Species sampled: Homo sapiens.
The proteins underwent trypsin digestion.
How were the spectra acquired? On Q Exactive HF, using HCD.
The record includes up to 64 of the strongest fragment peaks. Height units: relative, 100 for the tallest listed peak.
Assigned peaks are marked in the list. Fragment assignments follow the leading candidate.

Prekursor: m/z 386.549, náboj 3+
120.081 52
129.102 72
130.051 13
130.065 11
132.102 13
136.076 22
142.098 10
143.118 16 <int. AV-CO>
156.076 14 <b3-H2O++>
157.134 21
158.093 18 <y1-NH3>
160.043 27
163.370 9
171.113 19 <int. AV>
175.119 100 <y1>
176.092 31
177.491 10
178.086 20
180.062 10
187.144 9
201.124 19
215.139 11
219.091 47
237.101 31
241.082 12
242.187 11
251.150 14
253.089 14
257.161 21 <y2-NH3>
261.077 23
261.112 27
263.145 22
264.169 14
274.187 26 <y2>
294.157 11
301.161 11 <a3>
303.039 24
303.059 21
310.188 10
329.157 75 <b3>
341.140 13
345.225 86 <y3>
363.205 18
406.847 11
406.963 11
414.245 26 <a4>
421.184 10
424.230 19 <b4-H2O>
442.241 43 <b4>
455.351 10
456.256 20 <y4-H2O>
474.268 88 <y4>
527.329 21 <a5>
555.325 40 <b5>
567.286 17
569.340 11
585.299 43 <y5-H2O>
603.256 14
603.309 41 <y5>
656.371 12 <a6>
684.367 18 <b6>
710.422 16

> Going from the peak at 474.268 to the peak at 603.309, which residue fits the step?
It works out to 129.041, which fits glutamate (E) (residue mass 129.043).

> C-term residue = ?
It is arginine (R).

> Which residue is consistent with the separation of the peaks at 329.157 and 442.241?
The interval measures 113.084 and matches leucine or isoleucine (L/I), residue mass 113.084.

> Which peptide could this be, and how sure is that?
DGRLLEEAVR 99%